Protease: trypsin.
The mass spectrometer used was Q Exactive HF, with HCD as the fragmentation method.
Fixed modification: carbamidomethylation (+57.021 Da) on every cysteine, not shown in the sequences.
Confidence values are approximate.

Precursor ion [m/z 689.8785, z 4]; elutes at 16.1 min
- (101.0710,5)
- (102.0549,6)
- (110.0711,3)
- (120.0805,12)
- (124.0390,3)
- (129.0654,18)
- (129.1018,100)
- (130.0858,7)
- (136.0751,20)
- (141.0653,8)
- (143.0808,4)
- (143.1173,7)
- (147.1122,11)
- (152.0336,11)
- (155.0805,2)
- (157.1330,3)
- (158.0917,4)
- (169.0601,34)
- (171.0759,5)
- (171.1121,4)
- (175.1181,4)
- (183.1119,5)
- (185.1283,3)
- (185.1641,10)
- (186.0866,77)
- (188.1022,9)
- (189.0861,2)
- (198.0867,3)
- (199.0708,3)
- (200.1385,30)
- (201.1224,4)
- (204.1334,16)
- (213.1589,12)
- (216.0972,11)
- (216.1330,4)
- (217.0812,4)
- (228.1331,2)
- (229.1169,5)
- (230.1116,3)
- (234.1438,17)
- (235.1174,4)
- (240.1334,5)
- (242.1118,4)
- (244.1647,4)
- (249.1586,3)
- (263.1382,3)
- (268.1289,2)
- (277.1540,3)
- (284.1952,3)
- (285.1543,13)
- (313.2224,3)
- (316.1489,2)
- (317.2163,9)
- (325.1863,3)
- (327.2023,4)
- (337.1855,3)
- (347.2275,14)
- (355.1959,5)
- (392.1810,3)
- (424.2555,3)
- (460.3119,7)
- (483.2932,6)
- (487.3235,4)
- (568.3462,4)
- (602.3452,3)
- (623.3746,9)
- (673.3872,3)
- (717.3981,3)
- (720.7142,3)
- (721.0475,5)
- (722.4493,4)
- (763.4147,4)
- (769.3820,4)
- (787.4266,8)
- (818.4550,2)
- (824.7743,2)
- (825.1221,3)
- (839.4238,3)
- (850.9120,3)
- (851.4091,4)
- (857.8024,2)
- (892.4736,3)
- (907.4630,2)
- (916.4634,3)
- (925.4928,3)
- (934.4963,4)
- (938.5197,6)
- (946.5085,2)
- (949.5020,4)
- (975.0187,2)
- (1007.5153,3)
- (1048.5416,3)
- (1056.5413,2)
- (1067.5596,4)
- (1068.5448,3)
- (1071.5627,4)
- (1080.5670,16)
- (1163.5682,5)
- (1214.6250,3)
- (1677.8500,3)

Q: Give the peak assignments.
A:
m/z 147.1122: y1 +K
m/z 234.1438: y2 +S
m/z 347.2275: y3 +L
m/z 460.3119: y4 +I
m/z 623.3746: y5 +Y
m/z 722.4493: y6 +V
m/z 938.5197: y8 +SE
m/z 1067.5596: y9 +E
m/z 1214.6250: y10 +F
m/z 1677.8500: y14
m/z 839.4238: y14++
m/z 1080.5670: y19++
m/z 720.7142: y19+++
m/z 763.4147: y20+++ +K
m/z 857.8024: y23+++ +VLA
m/z 186.0866: b2 +GQ
m/z 285.1543: b3 +V
m/z 129.1018: y1-H2O
m/z 130.0858: y1-NH3
m/z 216.1330: y2-H2O
m/z 1071.5627: y19-H2O++
m/z 169.0601: b2-NH3
m/z 268.1289: b3-NH3
m/z 158.0917: a2
m/z 242.1118: int. PGS
m/z 284.1952: int. VLA
m/z 313.2224: int. LAK
m/z 316.1489: int. SEV
m/z 355.1959: int. PGSI
m/z 392.1810: int. EVY
m/z 483.2932: int. PGSIK
m/z 101.0710: Q immonium
m/z 102.0549: E immonium
m/z 110.0711: H immonium
m/z 120.0805: F immonium
m/z 136.0751: Y immonium
m/z 721.0475: y19+++ M+1

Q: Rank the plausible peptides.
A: GQVLAKPGSIKPHTQFESEVYILSK
Reliability: secure